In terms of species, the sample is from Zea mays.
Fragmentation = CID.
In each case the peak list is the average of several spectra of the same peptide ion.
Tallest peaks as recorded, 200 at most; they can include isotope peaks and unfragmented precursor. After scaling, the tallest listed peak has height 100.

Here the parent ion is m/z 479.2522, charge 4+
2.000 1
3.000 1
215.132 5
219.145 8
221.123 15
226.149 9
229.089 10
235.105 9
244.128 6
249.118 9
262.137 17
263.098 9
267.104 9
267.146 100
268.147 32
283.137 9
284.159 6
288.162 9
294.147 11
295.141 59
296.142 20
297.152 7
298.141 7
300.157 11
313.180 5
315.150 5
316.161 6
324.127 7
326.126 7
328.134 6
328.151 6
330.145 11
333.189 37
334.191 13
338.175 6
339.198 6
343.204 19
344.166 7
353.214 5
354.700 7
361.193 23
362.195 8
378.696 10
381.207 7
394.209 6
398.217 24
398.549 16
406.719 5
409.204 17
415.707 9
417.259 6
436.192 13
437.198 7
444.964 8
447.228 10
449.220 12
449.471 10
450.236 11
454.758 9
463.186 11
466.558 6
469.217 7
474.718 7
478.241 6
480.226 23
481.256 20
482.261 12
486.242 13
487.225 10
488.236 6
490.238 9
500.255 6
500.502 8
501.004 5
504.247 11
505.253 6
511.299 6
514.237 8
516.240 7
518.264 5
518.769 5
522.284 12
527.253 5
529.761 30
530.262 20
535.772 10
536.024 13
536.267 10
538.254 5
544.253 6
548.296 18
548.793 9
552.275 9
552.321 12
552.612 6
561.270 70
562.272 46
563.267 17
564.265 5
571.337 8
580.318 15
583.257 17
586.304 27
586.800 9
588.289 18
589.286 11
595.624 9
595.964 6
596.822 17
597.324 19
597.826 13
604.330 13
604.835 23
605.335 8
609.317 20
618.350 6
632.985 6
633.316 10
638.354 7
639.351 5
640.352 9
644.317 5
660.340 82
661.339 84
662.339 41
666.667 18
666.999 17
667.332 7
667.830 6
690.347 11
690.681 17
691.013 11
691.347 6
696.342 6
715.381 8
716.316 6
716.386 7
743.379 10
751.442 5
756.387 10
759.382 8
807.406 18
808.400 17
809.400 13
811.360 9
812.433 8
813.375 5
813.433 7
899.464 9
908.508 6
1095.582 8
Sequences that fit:
#1 RLFYYLVESERDPAR: probable, 90%
Chemical formula: C87H132N24O25 | Theoretical neutral mass: 1912.9795 Da | Intensity explained: 10% | Bond coverage: 8 of 14 | Residues whose order the peaks leave open: R1-F3, V7-E8, E10-R11, P13-R15
Peak annotations:
343.204  y3
415.707  y7(2+)
529.761  y9(2+)
417.259  b3
580.318  b4
743.379  b5
586.304  b9(2+)
486.242  b11(3+)
813.375  y7-NH3
552.321  a4
715.381  a5
530.262  y9(2+) M+1
586.800  b9(2+) M+1
716.386  a5 M+1